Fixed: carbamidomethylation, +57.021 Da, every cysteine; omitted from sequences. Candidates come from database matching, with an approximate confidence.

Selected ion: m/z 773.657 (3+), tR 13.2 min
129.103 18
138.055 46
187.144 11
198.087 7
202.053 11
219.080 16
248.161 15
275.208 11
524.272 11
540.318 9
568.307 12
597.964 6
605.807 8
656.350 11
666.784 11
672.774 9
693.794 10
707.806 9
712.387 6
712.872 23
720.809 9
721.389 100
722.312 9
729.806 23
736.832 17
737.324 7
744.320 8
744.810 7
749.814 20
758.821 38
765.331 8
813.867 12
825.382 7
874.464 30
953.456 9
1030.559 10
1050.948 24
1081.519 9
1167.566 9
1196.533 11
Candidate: AM[+15.9949]SEEESNSAAN[+0.9840]QKDADFETK
Conf.: 75%
Alternative assignments: AM[+15.9949]SEEESN[+0.9840]SAANQKDADFETK [10%]
From protein: Sec-independent protein translocase protein TatA (tatA, P57051)
Species: Vibrio cholerae
Precursor neutral mass: 2317.949 Da
Ions assigned, assuming the first: 129.103 y1-H2O; 219.080 b2; 248.161 y2; 524.272 y4; 813.867 y15 2+; 953.456 y8; 1050.948 y19 2+; 1081.519 y9; 1196.533 y10

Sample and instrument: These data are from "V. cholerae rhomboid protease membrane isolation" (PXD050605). The biological material was derived from Vibrio cholerae O1 biovar El Tor str. N16961. Cleavage enzyme: trypsin. Mass spectrometer: Orbitrap Fusion Lumos.